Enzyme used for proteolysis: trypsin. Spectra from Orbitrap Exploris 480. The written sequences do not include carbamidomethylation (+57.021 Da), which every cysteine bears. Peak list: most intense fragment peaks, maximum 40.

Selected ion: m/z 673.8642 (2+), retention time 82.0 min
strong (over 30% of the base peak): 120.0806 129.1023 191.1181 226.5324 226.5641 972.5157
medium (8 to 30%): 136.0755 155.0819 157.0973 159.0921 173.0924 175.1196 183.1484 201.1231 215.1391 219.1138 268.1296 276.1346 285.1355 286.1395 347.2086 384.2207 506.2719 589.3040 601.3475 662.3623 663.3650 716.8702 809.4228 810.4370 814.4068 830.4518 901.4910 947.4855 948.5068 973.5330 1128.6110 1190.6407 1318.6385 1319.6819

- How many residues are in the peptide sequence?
  12 residues.

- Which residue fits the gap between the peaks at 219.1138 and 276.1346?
  A difference of 57.0208 is observed; it matches glycine (G), residue mass 57.0215.

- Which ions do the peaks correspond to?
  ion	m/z
y1	175.1196
y4	589.3040
y6	830.4518
y7	901.4910
y8	972.5157
y10	1128.6110
b2	219.1138
b3	276.1346
a2	191.1181
imm F	120.0806
imm W	159.0921

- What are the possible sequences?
  AFGVAAQLIWDR
Certainty: firm, 99%

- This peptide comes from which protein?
  Citrate synthase (DAEQUDRAFT_700111, A0A165KQL6, Daedalea quercina), residues 428 to 439 (not unique: other genes encoding it, 1).

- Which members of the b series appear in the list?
  b2 and b3.